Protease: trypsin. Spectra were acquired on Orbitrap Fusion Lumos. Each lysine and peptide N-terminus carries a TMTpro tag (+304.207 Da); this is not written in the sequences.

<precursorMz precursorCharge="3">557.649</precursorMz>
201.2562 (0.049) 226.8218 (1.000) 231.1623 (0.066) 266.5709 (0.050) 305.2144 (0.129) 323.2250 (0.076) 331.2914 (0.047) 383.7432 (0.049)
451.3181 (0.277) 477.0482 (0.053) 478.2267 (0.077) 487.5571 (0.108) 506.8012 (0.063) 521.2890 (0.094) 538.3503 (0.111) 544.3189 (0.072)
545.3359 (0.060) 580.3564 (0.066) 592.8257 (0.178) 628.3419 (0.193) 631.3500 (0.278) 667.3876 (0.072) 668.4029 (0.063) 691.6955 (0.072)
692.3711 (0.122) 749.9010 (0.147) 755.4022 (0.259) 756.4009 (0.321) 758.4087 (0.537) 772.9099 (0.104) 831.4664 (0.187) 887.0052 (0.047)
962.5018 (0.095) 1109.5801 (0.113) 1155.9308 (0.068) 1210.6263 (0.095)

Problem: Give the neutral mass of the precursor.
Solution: 1669.925 Da = 3 × (m/z − 1.00728).

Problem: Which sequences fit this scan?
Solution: {"RTFMSISGAQIR": "99%"}

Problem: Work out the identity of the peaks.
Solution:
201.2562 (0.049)[n/a] 226.8218 (1.000)[n/a] 231.1623 (0.066)[b(1)^2+] 266.5709 (0.050)[n/a] 305.2144 (0.129)[tag ion] 323.2250 (0.076)[n/a] 331.2914 (0.047)[n/a] 383.7432 (0.049)[n/a]
451.3181 (0.277)[n/a] 477.0482 (0.053)[n/a] 478.2267 (0.077)[n/a] 487.5571 (0.108)[n/a] 506.8012 (0.063)[n/a] 521.2890 (0.094)[n/a] 538.3503 (0.111)[n/a] 544.3189 (0.072)[y(5)]
545.3359 (0.060)[b(2)-NH3] 580.3564 (0.066)[n/a] 592.8257 (0.178)[b(8)^2+] 628.3419 (0.193)[b(9)^2+] 631.3500 (0.278)[y(6)] 667.3876 (0.072)[n/a] 668.4029 (0.063)[n/a] 691.6955 (0.072)[n/a]
692.3711 (0.122)[b(10)^2+] 749.9010 (0.147)[n/a] 755.4022 (0.259)[n/a] 756.4009 (0.321)[n/a] 758.4087 (0.537)[n/a] 772.9099 (0.104)[n/a] 831.4664 (0.187)[y(8)] 887.0052 (0.047)[n/a]
962.5018 (0.095)[y(9)] 1109.5801 (0.113)[y(10)] 1155.9308 (0.068)[n/a] 1210.6263 (0.095)[y(11)]